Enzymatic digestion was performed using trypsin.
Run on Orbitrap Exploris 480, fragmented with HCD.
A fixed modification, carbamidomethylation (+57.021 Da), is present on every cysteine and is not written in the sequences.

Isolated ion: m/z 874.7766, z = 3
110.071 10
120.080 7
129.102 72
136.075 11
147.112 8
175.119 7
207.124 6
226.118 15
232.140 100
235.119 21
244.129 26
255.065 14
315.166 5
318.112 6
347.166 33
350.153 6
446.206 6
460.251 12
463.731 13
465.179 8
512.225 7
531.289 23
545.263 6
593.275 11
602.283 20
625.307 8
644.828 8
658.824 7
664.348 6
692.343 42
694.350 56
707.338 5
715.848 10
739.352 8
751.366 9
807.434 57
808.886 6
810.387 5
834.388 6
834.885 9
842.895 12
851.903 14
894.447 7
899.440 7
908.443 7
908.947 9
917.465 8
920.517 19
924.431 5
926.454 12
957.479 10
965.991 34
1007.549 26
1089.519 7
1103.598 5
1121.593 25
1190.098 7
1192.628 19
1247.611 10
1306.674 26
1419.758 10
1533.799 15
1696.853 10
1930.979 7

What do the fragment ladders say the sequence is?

For the precursor at m/z 874.7766 in charge state 3+, the neutral mass is 2621.308 Da.

y ladder, starting at 19.018 for water plus a proton, read from the C-terminus:
y1 175.119: +156.101 = R
y2 232.140: +57.021 = G
y3 347.166: +115.026 = tentatively D
y4 460.251: +113.085 = L/I
y5 531.289: +71.038 = A
y6 694.350: +163.061 = Y
y7 807.434: +113.084 = L/I
y8 920.517: +113.083 = L/I
y9 1007.549: +87.032 = S
y10 1121.593: +114.044 = N
y11 1192.628: +71.035 = A
y12 1306.674: +114.046 = N
y13 1419.758: +113.084 = L/I
y14 1533.799: +114.041 = N
y15 1696.853: +163.054 = Y
y17 1930.979: +234.126 = a gap that may be H + P (this step gives no order)
MH+ - last y ion: 691.34 = an unassigned stretch

Stepping through the b ions from the N-terminus, beginning from a proton (1.007):
b2 244.129: +243.122 = a gap that may be D + K, or R + S (this step gives no order)
b3 315.166: +71.037 = A
b4 446.206: +131.040 = M
b5 593.275: +147.069 = F
b6 692.343: +99.068 = V
b8 926.454: +234.111 = a gap that may be A + Y, or F + S, or H + P (this step gives no order)
b9 1089.519: +163.065 = Y

The steps fix [gap 243.122]AMFV[gap 234.111]YNLNANSLLYAL[gap 115.026]GR, where a mass stands for residues that they leave open. I and L are not distinguished.

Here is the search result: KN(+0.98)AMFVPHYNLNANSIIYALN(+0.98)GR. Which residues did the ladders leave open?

243.122: KN(+0.98), 243.122 by calculation
234.111: PH, 234.112 by calculation
115.026: N(+0.98), 115.027 by calculation
The whole peptide comes to 2621.306 Da, against 2621.308 measured.

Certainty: 0.99
Fragment ions: 110.071 = imm. H, 120.080 = imm. F, 136.075 = imm. Y, 175.119 = y(1), 207.124 = int. PH-28, 226.118 = b(2)-18, 232.140 = y(2), 235.119 = int. PH, 244.129 = b(2), 315.166 = b(3), 318.112 = int. N(+0.98)AM, 347.166 = y(3), 350.153 = int. AMF, 446.206 = b(4), 460.251 = y(4), 463.731 = b(8)^2, 465.179 = int. N(+0.98)AMF, 512.225 = int. PHYN, 531.289 = y(5), 545.263 = b(9)^2, 593.275 = b(5), 602.283 = b(10)^2, 625.307 = int. PHYNL, 658.824 = b(11)^2, 664.348 = a(6), 692.343 = b(6), 694.350 = y(6), 707.338 = b(12)-17^2, 715.848 = b(12)^2, 739.352 = int. PHYNLN, 751.366 = b(13)^2, 807.434 = y(7), 842.895 = b(15)-18^2, 851.903 = b(15)^2, 899.440 = b(16)-18^2, 908.443 = b(16)^2, 908.947 = y(16)-17^2, 917.465 = y(16)^2, 920.517 = y(8), 926.454 = b(8), 957.479 = y(17)-17^2, 965.991 = y(17)^2, 1007.549 = y(9), 1089.519 = b(9), 1121.593 = y(10), 1190.098 = y(21)^2, 1192.628 = y(11), 1247.611 = y(22)^2, 1306.674 = y(12), 1419.758 = y(13), 1533.799 = y(14), 1696.853 = y(15), 1930.979 = y(17)